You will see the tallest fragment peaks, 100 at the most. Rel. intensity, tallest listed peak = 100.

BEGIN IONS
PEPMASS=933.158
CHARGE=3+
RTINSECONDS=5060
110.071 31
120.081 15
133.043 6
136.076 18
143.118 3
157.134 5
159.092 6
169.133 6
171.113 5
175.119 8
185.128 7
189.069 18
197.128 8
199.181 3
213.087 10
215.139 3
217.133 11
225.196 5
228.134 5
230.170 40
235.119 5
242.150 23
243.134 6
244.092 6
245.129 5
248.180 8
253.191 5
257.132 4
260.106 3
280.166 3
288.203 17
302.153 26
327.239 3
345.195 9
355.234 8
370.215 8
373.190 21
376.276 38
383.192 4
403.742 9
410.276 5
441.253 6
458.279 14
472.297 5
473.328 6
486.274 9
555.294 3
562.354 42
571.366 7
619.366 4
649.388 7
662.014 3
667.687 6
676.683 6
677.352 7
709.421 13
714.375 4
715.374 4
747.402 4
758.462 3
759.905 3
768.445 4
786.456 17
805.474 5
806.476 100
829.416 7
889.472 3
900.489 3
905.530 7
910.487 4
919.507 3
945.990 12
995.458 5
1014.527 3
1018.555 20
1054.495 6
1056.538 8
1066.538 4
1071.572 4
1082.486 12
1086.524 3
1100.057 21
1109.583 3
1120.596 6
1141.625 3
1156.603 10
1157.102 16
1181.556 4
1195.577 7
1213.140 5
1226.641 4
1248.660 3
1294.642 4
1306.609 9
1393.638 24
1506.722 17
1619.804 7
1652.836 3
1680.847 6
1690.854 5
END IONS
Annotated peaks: 120.08: F immonium; 136.08: Y immonium; 143.12: int GL-CO; 157.13: int LA-CO; 159.09: W immonium; 169.13: int VP-CO; 171.11: int GL; 185.13: int LA; 189.07: b2; 197.13: int VP; 213.09: int PD; 217.13: int PF-CO; 228.13: int NL; 230.17: intact tag; 242.15: int GLA; 245.13: int PF; 302.15: b3; 345.20: a4; 355.23: int GLAL; 373.19: b4; 376.28: y1; 403.74: y4^2+; 458.28: a5; 486.27: b5; 562.35: y2; 709.42: y3; 806.48: y4; 889.47: y12^2+; 1018.56: y6; 1056.54: y15^2+; 1100.06: y16^2+; 1156.60: y17^2+; 1157.10: y17^2+ M+1; 1213.14: y18^2+; 1248.66: y19^2+; 1652.84: a15; 1680.85: b15
Putative peptide: MGLALISGYNLFRDEVPDPFWK[TMT6plex]
Estimated confidence: very strong
Elemental formula: C129[13C]4H198N29[15N]O34S
Calculated mass: 2796.4512 Da
Share of listed intensity explained: 58%
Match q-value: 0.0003
Protein: D-amino-acid oxidase (Dao, P18894)
Location: 86-107
Protein's organism: Mus musculus
Measured neutral mass: 2796.452 Da
Order taken from the database: M1-G2, G8-N10, L11-E15, P17-D18

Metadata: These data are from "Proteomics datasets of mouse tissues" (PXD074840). Sample from Mus musculus. Sample conditions: strain: C57BL/6N; sex: male and female mixed in TMT set. For digestion, trypsin was used. Instrument: Orbitrap Exploris 240; fragmentation: HCD.